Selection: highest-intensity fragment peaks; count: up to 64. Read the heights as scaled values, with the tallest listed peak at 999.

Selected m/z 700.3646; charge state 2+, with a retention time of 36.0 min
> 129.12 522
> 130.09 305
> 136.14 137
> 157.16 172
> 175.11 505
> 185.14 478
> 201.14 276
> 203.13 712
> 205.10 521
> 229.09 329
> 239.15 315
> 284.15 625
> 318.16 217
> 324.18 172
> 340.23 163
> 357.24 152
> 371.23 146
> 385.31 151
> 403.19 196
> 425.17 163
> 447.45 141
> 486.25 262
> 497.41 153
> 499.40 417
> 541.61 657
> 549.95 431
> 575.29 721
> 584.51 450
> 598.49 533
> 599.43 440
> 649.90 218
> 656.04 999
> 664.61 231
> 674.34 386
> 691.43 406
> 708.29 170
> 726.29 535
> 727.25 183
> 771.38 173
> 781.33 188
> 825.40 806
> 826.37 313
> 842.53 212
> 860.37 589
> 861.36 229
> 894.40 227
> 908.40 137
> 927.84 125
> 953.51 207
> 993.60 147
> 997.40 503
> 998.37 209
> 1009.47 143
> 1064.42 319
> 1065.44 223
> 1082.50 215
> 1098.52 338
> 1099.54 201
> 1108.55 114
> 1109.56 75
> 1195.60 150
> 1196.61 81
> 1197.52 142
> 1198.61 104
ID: TTVTHWVKELDA, secure, 99%
Modified residues: none
Elemental formula: C63H98N16O20
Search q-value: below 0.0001
Order taken from the database: none
Fragment annotation: a2 at 175.11 | b2-H2O at 185.14 | b2 at 203.13 | y2 at 205.10 | b3-H2O at 284.15 | y3 at 318.16 | b4-H2O at 385.31 | b4 at 403.19 | y8²⁺ at 499.40 | y9²⁺ at 549.95 | y5 at 575.29 | b10²⁺ at 598.49 | y11²⁺ at 649.90 | b11²⁺ at 656.04 | y6 at 674.34 | precursor-H2O²⁺ at 691.43 | b6-H2O at 708.29 | b6 at 726.29 | b6 isotope at 727.25 | b7 at 825.40 | b7 isotope at 826.37 | y7 at 860.37 | y7 isotope at 861.36 | b8 at 953.51 | y8 at 997.40 | y8 isotope at 998.37 | b9 at 1082.50 | y9 at 1098.52 | y9 isotope at 1099.54 | b10 at 1195.60 | b10 isotope at 1196.61 | y10 at 1197.52 | y10 isotope at 1198.61

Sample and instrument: Digestion of the proteins employed trypsin. MS/MS on Orbitrap Fusion, fragmentation by HCD. Fragment m/z values are accurate only to about 0.5.